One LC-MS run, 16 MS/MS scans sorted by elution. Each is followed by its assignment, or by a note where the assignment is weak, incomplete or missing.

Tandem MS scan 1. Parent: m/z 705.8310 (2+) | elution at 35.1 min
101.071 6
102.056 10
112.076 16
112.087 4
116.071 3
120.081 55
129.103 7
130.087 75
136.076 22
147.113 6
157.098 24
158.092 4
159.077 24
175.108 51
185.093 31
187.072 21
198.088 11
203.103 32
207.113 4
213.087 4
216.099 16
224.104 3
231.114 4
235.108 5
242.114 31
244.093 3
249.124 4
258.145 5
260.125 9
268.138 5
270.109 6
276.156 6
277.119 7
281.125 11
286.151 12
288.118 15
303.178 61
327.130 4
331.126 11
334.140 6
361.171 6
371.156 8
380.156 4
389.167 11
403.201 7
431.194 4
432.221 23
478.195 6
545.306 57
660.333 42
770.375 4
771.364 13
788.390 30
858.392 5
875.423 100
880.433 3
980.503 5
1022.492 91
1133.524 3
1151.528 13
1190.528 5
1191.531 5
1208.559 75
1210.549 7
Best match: TTGEFSQDIEQR
Chance of being right: 0.99
Close rivals: -
Ion assignments: 875.423: y(7), 1022.492: y(8), 1208.559: y(10), 303.178: y(2), 545.306: y(4), 120.081: immonium F, 175.108: a(2), 660.333: y(5), 203.103: b(2), 242.114: b(3)-H2O, 185.093: b(2)-H2O, 788.390: y(6), 159.077: internal-TG, 432.221: y(3), 187.072: internal-GE, 216.099: internal-SQ, 288.118: internal-TGE, 771.364: y(6)-NH3, 1151.528: y(9), 286.151: y(2)-NH3, 331.126: internal-SQD, 198.088: internal-SQ-H2O, 389.167: b(4), 102.056: immonium E, 260.125: b(3), 371.156: b(4)-H2O, 277.119: internal-EF, 478.195: internal-FSQD, 270.109: internal-TGE-H2O, 361.171: a(4), 334.140: internal-GEF, 101.071: immonium Q, 235.108: internal-FS, 858.392: y(7)-NH3, 1191.531: y(10)-NH3, 770.375: y(6)-H2O, 158.092: y(1)-NH3, 112.087: immonium R-NH3, 207.113: internal-FS-CO, 249.124: internal-EF-CO, 244.093: internal-QD, 1133.524: y(9)-H2O

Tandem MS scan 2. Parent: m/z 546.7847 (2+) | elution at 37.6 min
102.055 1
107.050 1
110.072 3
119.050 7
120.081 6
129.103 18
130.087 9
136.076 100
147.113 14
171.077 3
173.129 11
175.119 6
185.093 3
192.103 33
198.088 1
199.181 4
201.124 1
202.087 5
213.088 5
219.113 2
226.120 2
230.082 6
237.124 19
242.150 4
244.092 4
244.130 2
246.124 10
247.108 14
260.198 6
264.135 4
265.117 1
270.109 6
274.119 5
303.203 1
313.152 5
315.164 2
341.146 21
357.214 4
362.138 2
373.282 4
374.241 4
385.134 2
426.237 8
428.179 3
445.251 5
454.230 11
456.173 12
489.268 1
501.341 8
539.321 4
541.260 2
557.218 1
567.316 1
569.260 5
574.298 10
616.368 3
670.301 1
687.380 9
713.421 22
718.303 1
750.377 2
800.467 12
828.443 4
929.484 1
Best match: YTDPDGAILK
Chance of being right: 0.99
Close rivals: -
Ion assignments: 136.076: immonium Y, 713.421: y(7), 341.146: internal-PDGA, 237.124: a(2), 129.103: y(1)-H2O, 147.113: y(1), 247.108: b(2)-H2O, 454.230: internal-PDGAI, 130.087: y(1)-NH3, 501.341: y(5), 270.109: internal-PDG, 260.198: y(2), 213.088: internal-DP, 244.092: internal-DGA, 373.282: y(3), 357.214: y(7)++, 242.150: internal-GAI, 828.443: y(8), 185.093: internal-DP-CO, 616.368: y(6), 362.138: b(3)-H2O, 385.134: internal-DPDG, 265.117: b(2), 567.316: internal-PDGAIL
Probable second peptide in the scan: KDNIGDSGVNFDAGVK (3+), giving 244.130: b(2), 303.203: y(3), 374.241: y(4), 489.268: y(5), 750.377: y(7)

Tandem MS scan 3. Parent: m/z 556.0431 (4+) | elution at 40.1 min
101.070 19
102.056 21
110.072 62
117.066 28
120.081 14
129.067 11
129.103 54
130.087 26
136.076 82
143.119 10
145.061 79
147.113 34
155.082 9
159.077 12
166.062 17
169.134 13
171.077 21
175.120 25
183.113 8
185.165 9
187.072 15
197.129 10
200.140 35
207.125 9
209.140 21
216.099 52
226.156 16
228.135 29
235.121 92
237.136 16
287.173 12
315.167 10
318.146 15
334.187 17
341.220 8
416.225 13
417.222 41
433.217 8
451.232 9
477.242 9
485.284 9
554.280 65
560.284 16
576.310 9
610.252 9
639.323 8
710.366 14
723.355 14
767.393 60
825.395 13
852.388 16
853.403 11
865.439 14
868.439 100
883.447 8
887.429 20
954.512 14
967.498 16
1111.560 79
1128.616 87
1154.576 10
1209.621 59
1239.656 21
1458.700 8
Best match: KNPGYYELQPVSRPAGMSVK
Chance of being right: 0.90
Close rivals: -
Ion assignments: 1128.616: y(11), 136.076: immonium Y, 129.103: y(1)-H2O, 147.113: y(1), 130.087: y(1)-NH3, 1239.656: y(12)-NH3, 102.056: immonium E, 101.070: immonium Q, 852.388: b(7), 560.284: b(5), 723.355: b(6)
Probable second peptide in the scan: SGAVIPHVYAAGEVTGGVHGANR (4+), giving 145.061: b(2), 175.120: y(1), 216.099: b(3), 315.167: b(4), 417.222: y(4), 554.280: y(5), 710.366: y(7), 767.393: y(8), 868.439: y(9)

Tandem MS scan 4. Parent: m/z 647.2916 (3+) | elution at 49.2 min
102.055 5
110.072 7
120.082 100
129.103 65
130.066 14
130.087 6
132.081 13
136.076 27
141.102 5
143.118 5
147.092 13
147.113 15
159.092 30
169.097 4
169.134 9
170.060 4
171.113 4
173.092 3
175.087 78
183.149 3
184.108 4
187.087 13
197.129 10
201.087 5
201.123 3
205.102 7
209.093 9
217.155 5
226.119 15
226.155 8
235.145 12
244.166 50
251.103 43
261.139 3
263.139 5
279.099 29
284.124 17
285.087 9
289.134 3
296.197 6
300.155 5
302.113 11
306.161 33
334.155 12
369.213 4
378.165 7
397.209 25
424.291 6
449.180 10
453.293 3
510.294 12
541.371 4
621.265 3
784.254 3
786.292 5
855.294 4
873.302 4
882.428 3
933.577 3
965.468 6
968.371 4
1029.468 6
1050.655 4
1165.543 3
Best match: FWDYVAEM[+15.9949]GDEHSIPK
Chance of being right: 0.90
Close rivals: -
Ion assignments: 120.082: immonium F, 129.103: y(1)-H2O, 244.166: y(2), 306.161: a(2), 159.092: immonium W, 136.076: immonium Y, 147.113: y(1), 334.155: b(2), 449.180: b(3), 226.155: y(2)-H2O, 110.072: immonium H, 378.165: internal-DYV, 130.087: y(1)-NH3, 1029.468: y(9), 965.468: y(9)-CH4SO, 300.155: internal-VAE, 102.055: immonium E, 882.428: y(8), 1165.543: y(11)-CH4SO

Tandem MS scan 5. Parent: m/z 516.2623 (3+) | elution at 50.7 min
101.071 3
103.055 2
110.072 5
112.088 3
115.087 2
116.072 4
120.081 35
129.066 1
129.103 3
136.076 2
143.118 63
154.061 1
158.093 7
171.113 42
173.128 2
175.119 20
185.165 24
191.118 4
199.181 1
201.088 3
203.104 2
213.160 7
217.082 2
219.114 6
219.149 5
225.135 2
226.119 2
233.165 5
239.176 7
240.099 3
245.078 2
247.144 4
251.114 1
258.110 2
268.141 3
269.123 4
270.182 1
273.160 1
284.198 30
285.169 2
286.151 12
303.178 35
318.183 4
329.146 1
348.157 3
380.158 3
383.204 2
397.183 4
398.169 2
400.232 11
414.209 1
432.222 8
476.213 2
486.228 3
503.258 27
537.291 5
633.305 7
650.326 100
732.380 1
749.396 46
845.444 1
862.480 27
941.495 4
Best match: LFDETGSFLHPGAR
Chance of being right: 0.90
Close rivals: -
Ion assignments: 303.178: y(3), 120.081: immonium F, 175.119: y(1), 286.151: y(3)-NH3, 400.232: y(4), 158.093: y(1)-NH3, 110.072: immonium H, 233.165: a(2), 537.291: y(5), 941.495: y(9), 112.088: immonium R-NH3, 383.204: y(4)-NH3, 226.119: internal-PGA, 285.169: y(3)-H2O
Probable second peptide in the scan: GILVFAEQR (2+), giving 171.113: b(2), 284.198: b(3), 432.222: y(3), 503.258: y(4), 650.326: y(5), 749.396: y(6), 862.480: y(7)

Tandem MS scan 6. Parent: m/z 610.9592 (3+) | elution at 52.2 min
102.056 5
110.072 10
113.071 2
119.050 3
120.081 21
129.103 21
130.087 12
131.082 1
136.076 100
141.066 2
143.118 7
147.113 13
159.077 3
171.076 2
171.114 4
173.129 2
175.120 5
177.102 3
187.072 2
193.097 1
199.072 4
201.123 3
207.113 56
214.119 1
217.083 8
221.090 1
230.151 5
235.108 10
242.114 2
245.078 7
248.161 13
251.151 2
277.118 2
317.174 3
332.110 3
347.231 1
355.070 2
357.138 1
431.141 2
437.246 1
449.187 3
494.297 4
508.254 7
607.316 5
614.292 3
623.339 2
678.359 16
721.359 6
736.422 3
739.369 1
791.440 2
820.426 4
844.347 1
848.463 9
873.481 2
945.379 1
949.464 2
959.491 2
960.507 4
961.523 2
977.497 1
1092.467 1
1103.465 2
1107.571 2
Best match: AYGTTDDFSHIEFVTK
Chance of being right: 0.99
Close rivals: -
Ion assignments: 136.076: immonium Y, 207.113: a(2), 120.081: immonium F, 129.103: y(1)-H2O, 248.161: y(2), 147.113: y(1), 130.087: y(1)-NH3, 235.108: b(2), 110.072: immonium H, 217.083: internal-TD, 102.056: immonium E, 230.151: y(2)-H2O, 494.297: y(4), 199.072: internal-TD-H2O, 960.507: y(8), 159.077: internal-GT, 332.110: internal-TDD, 201.123: internal-VT, 736.422: y(6), 623.339: y(5), 251.151: internal-HI, 141.066: internal-GT-H2O, 277.118: internal-EF, 873.481: y(7), 173.129: internal-VT-CO, 1107.571: y(9), 131.082: internal-GT-CO, 221.090: internal-YG, 437.246: y(7)++, 193.097: internal-YG-CO, 347.231: y(3)

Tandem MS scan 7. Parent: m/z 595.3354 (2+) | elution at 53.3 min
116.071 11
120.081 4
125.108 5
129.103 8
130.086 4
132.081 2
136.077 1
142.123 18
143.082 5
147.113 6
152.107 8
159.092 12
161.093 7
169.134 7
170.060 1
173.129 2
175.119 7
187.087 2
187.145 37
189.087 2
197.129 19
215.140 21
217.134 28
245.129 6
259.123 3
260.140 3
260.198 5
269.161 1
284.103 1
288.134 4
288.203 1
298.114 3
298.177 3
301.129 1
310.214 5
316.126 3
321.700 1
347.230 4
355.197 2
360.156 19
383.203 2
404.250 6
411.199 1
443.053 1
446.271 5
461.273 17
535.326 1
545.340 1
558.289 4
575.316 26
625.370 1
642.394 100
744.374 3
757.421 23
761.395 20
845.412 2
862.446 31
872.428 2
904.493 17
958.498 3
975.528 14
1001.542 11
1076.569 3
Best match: LTLTWNGGSLK
Chance of being right: 0.99
Close rivals: -
Ion assignments: 187.145: a(2), 862.446: y(8), 575.316: y(6), 215.140: b(2), 761.395: y(7), 197.129: b(2)-H2O, 461.273: y(5), 975.528: y(9), 159.092: immonium W, 129.103: y(1)-H2O, 147.113: y(1), 404.250: y(4), 310.214: b(3)-H2O, 260.198: y(2), 288.134: internal-TW, 347.230: y(3), 558.289: y(6)-NH3, 130.086: y(1)-NH3, 260.140: internal-TW-CO, 1076.569: y(10), 316.126: internal-NGGS, 958.498: y(9)-NH3, 744.374: y(7)-NH3, 845.412: y(8)-NH3, 301.129: internal-WN
Probable second peptide in the scan: STPFDPVASLR (2+), giving 175.119: y(1), 189.087: b(2), 288.203: y(2), 446.271: y(4), 545.340: y(5), 642.394: y(6), 757.421: y(7), 904.493: y(8), 1001.542: y(9)

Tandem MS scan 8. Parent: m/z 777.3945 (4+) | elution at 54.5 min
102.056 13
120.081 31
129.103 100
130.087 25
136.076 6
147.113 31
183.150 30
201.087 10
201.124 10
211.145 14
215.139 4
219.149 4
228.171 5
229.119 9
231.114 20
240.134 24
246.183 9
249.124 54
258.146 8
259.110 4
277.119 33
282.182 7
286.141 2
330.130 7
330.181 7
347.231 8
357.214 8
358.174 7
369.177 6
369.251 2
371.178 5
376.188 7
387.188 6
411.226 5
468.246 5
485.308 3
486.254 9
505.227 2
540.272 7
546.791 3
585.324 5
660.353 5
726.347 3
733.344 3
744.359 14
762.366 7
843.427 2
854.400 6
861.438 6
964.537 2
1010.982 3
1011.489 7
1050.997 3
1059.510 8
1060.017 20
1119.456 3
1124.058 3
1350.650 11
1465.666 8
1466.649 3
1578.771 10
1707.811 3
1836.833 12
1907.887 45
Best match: EFVEKEVKPLAEEIDEEERFPSETVK
Chance of being right: 0.99
Close rivals: -
Ion assignments: 129.103: y(1)-H2O, 249.124: a(2), 1907.887: y(16), 277.119: b(2), 120.081: immonium F, 147.113: y(1), 183.150: internal-PL-CO, 130.087: y(1)-NH3, 240.134: internal-EK-H2O, 744.359: b(6)-H2O, 211.145: internal-PL, 102.056: a(1), 1836.833: y(15), 1350.650: y(11), 1578.771: y(13), 201.087: internal-AE, 201.124: internal-TV, 229.119: internal-VE, 246.183: y(2), 486.254: b(8)-H2O++, 357.214: internal-VEK, 258.146: internal-EK, 347.231: y(3), 1059.510: y(18)++, 1465.666: y(12), 376.188: b(3), 330.130: internal-AEE, 762.366: b(6), 358.174: b(3)-H2O, 282.182: internal-PLA, 387.188: internal-EKE, 861.438: b(7), 854.400: y(14)++, 369.177: internal-EKE-H2O, 660.353: y(6), 228.171: y(2)-H2O, 411.226: internal-PLAE, 259.110: b(2)-H2O, 1050.997: y(18)-NH3++, 1010.982: y(17)++, 485.308: internal-KEVK, 546.791: y(9)++, 1707.811: y(14), 733.344: y(12)++, 505.227: b(4), 843.427: b(7)-H2O

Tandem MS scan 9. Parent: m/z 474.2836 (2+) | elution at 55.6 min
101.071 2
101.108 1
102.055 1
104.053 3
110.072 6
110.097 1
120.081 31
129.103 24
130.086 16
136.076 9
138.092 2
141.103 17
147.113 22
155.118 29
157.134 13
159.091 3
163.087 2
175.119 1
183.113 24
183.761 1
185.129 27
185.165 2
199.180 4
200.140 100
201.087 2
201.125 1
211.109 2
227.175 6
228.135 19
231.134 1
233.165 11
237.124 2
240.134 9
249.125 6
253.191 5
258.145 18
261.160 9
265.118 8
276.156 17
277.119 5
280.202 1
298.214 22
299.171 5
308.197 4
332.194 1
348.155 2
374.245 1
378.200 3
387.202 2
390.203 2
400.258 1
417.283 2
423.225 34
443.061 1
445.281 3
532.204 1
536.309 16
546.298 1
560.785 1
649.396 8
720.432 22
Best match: NIALLFEK
Chance of being right: 0.95
Close rivals: -
Ion assignments: 200.140: a(2), 423.225: y(3), 120.081: immonium F, 185.129: internal-IA, 129.103: y(1)-H2O, 147.113: y(1), 720.432: y(6), 298.214: internal-IAL, 228.135: b(2), 258.145: y(2)-H2O, 276.156: y(2), 536.309: y(4), 130.086: y(1)-NH3, 157.134: internal-IA-CO, 233.165: internal-LF-CO, 261.160: internal-LF, 649.396: y(5), 249.125: internal-FE-CO, 227.175: internal-LL, 277.119: internal-FE, 299.171: b(3), 199.180: internal-LL-CO, 445.281: internal-ALLF, 211.109: b(2)-NH3, 390.203: internal-LFE, 374.245: internal-LLF, 102.055: immonium E, 101.108: immonium K

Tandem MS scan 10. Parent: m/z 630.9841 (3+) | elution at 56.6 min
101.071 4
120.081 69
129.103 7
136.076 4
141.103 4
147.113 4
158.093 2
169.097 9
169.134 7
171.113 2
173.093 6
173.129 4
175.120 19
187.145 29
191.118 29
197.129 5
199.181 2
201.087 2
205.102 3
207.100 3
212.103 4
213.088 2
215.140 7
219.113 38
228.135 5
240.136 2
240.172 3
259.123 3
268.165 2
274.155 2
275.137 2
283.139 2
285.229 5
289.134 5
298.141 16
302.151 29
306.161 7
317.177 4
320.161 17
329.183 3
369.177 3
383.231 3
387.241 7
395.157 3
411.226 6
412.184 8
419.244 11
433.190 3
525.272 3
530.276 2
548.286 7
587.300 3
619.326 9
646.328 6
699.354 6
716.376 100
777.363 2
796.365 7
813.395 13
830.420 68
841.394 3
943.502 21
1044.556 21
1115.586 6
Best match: TVSQSGEWAVSIPAAEMK
Chance of being right: 0.60
Close rivals: -
Ion assignments: 129.103: y(1)-H2O, 646.328: y(6), 173.129: a(2), 101.071: immonium Q, 147.113: y(1), 275.137: y(5)++
Probable second peptide in the scan: FATINPAEIMR (2+), giving 175.120: y(1), 219.113: b(2), 306.161: y(2), 320.161: b(3), 419.244: y(3), 548.286: y(4), 619.326: y(5), 716.376: y(6), 830.420: y(7), 943.502: y(8), 1044.556: y(9), 1115.586: y(10)

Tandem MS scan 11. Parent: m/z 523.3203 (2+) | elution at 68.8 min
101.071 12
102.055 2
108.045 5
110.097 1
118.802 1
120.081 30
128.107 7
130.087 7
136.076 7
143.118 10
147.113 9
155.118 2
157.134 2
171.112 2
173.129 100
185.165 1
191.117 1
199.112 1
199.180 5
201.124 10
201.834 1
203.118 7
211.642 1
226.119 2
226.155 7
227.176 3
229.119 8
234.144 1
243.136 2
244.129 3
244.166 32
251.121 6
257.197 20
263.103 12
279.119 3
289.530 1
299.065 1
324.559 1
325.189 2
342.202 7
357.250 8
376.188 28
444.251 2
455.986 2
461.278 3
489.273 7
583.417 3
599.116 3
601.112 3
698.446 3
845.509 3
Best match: TVFDLILPK
Chance of being right: 0.99
Close rivals: -
Ion assignments: 173.129: a(2), 244.166: y(2), 120.081: immonium F, 376.188: internal-FDL, 263.103: internal-FD, 201.124: b(2), 147.113: y(1), 229.119: internal-DL, 357.250: y(3), 489.273: internal-FDLI, 342.202: internal-DLI, 130.087: y(1)-NH3, 226.155: y(2)-H2O, 199.180: internal-LI-CO, 845.509: y(7), 583.417: y(5), 698.446: y(6), 227.176: internal-LI

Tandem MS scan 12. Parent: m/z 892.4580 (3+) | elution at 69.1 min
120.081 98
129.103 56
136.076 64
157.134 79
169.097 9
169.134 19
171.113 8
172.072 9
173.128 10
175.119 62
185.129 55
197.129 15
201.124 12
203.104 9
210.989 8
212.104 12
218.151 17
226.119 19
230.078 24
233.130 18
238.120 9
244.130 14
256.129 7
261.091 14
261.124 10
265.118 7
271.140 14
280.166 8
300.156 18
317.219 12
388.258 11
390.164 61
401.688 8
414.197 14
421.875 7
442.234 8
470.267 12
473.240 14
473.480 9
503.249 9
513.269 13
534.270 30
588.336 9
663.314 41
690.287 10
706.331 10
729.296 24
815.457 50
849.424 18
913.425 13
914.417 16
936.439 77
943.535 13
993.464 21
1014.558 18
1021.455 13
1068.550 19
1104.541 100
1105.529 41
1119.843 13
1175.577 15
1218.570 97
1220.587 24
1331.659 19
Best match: LAPSAC[+57.0215]NAQPYELFVAQGAVAEAVAK
Chance of being right: 0.90
Close rivals: -
Ion assignments: 120.081: immonium F, 157.134: a(2), 136.076: immonium Y, 390.164: internal-PYE, 129.103: y(1)-H2O, 185.129: b(2), 815.457: y(9), 1014.558: y(11), 300.156: internal-VAE, 218.151: y(2), 913.425: b(9), 943.535: y(10), 201.124: y(2)-NH3, 317.219: y(3), 388.258: y(4), 588.336: y(6), 503.249: internal-PYEL, 238.120: internal-APS-H2O, 256.129: internal-APS

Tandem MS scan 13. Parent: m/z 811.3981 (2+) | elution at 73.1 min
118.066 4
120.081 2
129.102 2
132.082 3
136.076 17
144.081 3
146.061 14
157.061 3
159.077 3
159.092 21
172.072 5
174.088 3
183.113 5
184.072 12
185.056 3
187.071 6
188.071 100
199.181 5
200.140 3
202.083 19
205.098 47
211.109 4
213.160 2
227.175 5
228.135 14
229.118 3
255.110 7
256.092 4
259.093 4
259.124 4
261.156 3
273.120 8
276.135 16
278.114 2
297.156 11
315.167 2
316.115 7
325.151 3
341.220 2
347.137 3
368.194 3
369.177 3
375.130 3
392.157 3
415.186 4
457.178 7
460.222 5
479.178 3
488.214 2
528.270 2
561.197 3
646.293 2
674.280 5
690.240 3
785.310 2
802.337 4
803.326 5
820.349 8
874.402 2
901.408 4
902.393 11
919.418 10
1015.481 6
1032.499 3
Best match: LNGGYGEEVLINSAW
Chance of being right: 0.85
Close rivals: -
Ion assignments: 205.098: y(1), 159.092: immonium W, 136.076: immonium Y, 276.135: y(2), 228.135: b(2), 297.156: internal-INS-H2O, 902.393: b(9)-NH3, 919.418: b(9), 820.349: b(8), 273.120: internal-NSA, 255.110: internal-NSA-H2O, 316.115: internal-GEE, 1015.481: b(10)-NH3, 803.326: b(8)-NH3, 674.280: b(7)-NH3, 901.408: b(9)-H2O, 415.186: internal-GEEV, 802.337: b(8)-H2O, 211.109: b(2)-NH3, 1032.499: b(10), 200.140: a(2), 325.151: b(4)-NH3, 392.157: internal-NGGY, 479.178: internal-YGEE, 278.114: internal-GGY, 341.220: internal-LIN, 488.214: b(5)-NH3, 315.167: internal-INS

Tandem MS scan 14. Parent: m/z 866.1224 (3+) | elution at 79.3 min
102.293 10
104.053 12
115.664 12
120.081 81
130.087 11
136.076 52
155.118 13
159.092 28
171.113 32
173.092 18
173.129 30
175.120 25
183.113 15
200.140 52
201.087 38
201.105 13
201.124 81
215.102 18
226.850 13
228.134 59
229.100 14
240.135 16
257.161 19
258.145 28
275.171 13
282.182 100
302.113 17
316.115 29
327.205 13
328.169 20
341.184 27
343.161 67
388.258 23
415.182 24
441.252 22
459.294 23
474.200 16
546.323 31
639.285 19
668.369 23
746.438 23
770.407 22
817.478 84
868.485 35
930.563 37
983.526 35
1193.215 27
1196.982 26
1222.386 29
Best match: NIDLPMVLNTNAFAVDVTPGEIPR
Chance of being right: 0.90
Close rivals: -
Ion assignments: 120.081: immonium F, 343.161: b(3), 228.134: b(2), 200.140: a(2), 868.485: y(8), 983.526: y(9), 175.120: y(1), 668.369: y(6), 441.252: internal-LPMV, 328.169: internal-PMV, 327.205: internal-VLN, 104.053: immonium M
Probable second peptide in the scan: LSVAEDWIASLSALQK (2+), giving 201.124: b(2), 275.171: y(2), 388.258: y(3), 459.294: y(4), 546.323: y(5), 746.438: y(7), 817.478: y(8), 930.563: y(9)

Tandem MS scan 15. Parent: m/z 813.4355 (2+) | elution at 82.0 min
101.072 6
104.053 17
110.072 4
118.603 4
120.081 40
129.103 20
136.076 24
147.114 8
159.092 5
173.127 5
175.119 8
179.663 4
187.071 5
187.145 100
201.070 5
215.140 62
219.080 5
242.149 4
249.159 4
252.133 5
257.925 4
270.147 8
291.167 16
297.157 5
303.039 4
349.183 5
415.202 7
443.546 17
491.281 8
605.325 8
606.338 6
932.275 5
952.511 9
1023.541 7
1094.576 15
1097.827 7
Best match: TLMSVAAAYLNSLSGK
Chance of being right: 0.99
Close rivals: -
Ion assignments: 187.145: a(2), 215.140: b(2), 136.076: immonium Y, 129.103: y(1)-H2O, 104.053: immonium M, 291.167: y(3), 1094.576: y(11), 952.511: y(9), 147.114: y(1), 605.325: y(6), 491.281: y(5), 415.202: b(4)-H2O, 1023.541: y(10), 219.080: internal-MS, 201.070: internal-MS-H2O, 242.149: internal-VAA

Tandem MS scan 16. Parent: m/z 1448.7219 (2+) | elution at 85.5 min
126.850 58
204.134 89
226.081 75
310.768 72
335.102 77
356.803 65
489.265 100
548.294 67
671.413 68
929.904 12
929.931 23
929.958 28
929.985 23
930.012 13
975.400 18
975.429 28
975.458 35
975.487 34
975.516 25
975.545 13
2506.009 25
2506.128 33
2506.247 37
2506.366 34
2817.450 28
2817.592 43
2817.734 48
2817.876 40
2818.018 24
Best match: SC[+57.0215]SILTDTADLANLSFVLSQDGVGIDGK
Chance of being right: 0.60
Close rivals: -
Ion assignments: 489.265: y(5), 204.134: y(2), 335.102: b(3), 975.487: y(10)

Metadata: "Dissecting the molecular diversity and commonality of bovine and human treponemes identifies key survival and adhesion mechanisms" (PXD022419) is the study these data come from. Conditions of this sample: material: cell pellet. Enzyme: trypsin. The instrument in this experiment was Q Exactive.